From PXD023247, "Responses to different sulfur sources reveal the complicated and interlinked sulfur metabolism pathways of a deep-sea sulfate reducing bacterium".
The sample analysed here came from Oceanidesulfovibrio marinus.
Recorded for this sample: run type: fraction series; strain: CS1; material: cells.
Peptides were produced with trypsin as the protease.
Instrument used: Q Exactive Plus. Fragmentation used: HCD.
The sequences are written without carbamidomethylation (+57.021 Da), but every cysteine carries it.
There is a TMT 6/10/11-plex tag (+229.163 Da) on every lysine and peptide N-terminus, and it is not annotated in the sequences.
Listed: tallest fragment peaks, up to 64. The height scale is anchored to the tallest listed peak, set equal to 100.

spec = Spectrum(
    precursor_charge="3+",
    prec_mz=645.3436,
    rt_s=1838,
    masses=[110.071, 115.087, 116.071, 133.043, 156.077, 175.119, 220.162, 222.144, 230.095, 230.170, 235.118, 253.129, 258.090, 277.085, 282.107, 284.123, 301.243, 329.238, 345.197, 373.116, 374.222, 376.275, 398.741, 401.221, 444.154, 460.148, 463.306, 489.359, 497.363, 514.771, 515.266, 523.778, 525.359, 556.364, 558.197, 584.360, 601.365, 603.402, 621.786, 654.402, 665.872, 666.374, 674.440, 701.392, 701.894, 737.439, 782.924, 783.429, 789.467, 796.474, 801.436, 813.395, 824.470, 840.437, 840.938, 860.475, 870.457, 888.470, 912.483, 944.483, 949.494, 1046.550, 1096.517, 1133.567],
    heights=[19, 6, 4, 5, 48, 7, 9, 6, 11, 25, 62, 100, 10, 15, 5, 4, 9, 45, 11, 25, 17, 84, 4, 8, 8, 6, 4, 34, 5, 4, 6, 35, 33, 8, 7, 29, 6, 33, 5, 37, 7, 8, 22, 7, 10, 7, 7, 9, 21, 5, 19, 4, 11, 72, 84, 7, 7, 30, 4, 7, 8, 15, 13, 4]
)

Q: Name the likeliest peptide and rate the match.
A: VPVEM[Oxidation]SPCDANIK (secure, 99%)

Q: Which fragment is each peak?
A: y1 = 376.275, y2 = 489.359, y3 = 603.402, y4 = 674.440, y5 = 789.467, y6 = 949.494, y7 = 1046.550, y7(2+) = 523.778, b1 = 329.238, b3 = 525.359, b4 = 654.402, b5 = 801.436, b6 = 888.470, y7-H2O(2+) = 514.771, y7-NH3(2+) = 515.266, b5-CH4SO = 737.439, b5-H2O = 783.429, b6-CH4SO = 824.470, b6-H2O = 870.457, a1 = 301.243, a3 = 497.363, a6 = 860.475, internal PCD = 373.116, internal PCDA = 444.154, internal SPCD = 460.148, internal PCDAN = 558.197, Imm-C(cam) = 133.043, intact tag = 230.170

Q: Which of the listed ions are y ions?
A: y1, y2, y3, y4, y5, y6 and y7.